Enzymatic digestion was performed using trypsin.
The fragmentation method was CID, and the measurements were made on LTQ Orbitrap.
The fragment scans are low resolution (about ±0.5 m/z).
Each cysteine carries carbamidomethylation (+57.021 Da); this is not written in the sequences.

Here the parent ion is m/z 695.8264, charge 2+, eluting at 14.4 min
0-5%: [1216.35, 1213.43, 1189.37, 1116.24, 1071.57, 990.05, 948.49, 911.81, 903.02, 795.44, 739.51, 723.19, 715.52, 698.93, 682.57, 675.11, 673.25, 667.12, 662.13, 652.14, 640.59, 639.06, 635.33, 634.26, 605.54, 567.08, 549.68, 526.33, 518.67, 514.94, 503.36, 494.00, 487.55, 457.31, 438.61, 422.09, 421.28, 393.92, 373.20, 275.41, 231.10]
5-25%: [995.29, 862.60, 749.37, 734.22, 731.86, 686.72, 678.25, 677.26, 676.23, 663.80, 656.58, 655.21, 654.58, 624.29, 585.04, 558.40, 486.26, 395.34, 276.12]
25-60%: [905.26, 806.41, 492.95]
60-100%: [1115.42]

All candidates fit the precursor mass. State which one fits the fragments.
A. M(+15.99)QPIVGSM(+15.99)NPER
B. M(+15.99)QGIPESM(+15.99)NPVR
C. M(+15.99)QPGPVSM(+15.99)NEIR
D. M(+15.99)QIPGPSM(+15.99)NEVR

Answer: A, M(+15.99)QPIVGSM(+15.99)NPER.

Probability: 0.99
Peak identities:
ion	m/z
b2	276.12
b3	373.20
b4	486.26
y10++	558.40
b6-H2O	624.29
y6	749.37
y7	806.41
y8	905.26
y10	1115.42
y10 13C	1116.24